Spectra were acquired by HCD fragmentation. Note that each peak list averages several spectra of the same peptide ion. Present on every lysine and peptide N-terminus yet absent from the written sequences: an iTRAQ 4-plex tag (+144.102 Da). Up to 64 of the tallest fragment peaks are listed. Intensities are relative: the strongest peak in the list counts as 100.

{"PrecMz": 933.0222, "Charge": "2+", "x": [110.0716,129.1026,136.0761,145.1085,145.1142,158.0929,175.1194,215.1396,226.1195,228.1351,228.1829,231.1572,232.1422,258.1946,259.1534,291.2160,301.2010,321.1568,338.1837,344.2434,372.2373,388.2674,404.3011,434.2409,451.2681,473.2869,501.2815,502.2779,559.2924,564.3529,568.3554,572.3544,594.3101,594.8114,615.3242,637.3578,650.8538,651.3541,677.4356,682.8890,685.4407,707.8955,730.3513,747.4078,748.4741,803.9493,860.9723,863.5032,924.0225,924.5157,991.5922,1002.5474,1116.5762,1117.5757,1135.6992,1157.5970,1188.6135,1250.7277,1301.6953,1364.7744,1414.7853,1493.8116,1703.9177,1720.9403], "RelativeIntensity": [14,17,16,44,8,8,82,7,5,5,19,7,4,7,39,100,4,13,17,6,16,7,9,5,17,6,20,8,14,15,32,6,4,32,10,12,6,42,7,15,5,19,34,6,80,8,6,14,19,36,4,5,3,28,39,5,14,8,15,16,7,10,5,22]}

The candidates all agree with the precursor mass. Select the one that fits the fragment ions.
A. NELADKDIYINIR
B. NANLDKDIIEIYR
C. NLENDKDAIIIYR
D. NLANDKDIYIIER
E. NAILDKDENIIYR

Candidate C. Matched b and y ions stand at 7 for A, 7 for B, 29 for C, 6 for D and 11 for E.

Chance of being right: 0.99
Annotation: 136.0761 (imm Y), 145.1085 (cleaved tag), 158.0929 (y1-NH3), 175.1194 (y1), 231.1572 (a1), 259.1534 (b1), 321.1568 (y2-NH3), 338.1837 (y2), 344.2434 (a2), 372.2373 (b2), 434.2409 (y3-NH3), 451.2681 (y3), 473.2869 (a3), 501.2815 (b3), 502.2779 (internal NDK), 559.2924 (b7 2+), 564.3529 (y4), 568.3554 (y8 2+), 572.3544 (internal KDAI), 594.8114 (b8 2+), 615.3242 (b4), 651.3541 (b9 2+), 677.4356 (y5), 682.8890 (y10 2+), 707.8955 (b10 2+), 730.3513 (b5), 747.4078 (y11 2+), 748.4741 (y6), 803.9493 (y12 2+), 863.5032 (y7), 924.0225 (p-H2O 2+), 924.5157 (p-NH3 2+), 1002.5474 (b6), 1117.5757 (b7), 1135.6992 (y8), 1188.6135 (b8), 1250.7277 (y9), 1301.6953 (b9), 1364.7744 (y10), 1414.7853 (b10), 1493.8116 (y11)